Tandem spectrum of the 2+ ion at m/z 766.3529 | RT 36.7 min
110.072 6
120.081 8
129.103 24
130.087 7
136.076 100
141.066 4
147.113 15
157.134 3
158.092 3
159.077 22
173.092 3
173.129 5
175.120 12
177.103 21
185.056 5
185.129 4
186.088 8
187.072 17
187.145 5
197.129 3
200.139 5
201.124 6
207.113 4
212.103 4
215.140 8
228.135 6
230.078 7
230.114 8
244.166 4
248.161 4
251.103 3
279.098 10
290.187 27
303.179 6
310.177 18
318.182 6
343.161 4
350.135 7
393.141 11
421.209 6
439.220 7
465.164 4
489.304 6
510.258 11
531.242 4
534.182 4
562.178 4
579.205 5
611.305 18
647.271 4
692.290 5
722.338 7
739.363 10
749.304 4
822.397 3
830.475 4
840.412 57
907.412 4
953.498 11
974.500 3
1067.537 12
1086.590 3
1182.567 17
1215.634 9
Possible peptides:
#1 DAYDNITQTAEYK 0.99
PTMs: none
Monoisotopic mass: 1530.6838 Da
Mass error: +4.8 ppm
Explained intensity: 72%
Backbone bonds with an ion: 11 of 12
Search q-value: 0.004
Observed mass: 1530.691 Da
Specificity: one end was not made by the enzyme
Residues the ladder does not order: D1-A2
Labelled peaks:
147.11 y1
310.18 y2
439.22 y3
510.26 y4
611.31 y5
739.36 y6
840.41 y7
953.50 y8
1067.54 y9
1182.57 y10
187.07 b2
350.14 b3
465.16 b4
579.21 b5
692.29 b6
129.10 y1-18
130.09 y1-17
421.21 y3-18
722.34 y6-17
822.40 y7-18
562.18 b5-17
159.08 a2
173.09 int(TA)
187.15 int(IT-28)
197.13 int(IT-18)
200.14 int(NI-28)
212.10 int(TQ-18)
215.14 int(IT)
228.14 int(NI)
230.08 int(DN)
230.11 int(TQ)
251.10 int(YD-28)
279.10 int(YD)
343.16 int(DNI)
393.14 int(YDN)
136.08 Y immonium

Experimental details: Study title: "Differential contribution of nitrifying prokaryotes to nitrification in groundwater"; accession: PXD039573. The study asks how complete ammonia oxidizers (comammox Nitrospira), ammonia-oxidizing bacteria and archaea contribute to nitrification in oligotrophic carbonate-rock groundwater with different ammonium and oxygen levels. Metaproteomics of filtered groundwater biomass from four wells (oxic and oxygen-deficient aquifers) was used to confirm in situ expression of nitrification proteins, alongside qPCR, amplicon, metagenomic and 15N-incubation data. Conditions of this sample: material: groundwater filter biomass (0.2 µm); setting: karstic carbonate rock aquifer groundwater; extract: phenol-chloroform protein extract, in-gel tryptic digest. For digestion, trypsin was used. Tandem mass spectra were obtained on Q Exactive HF by means of HCD fragmentation.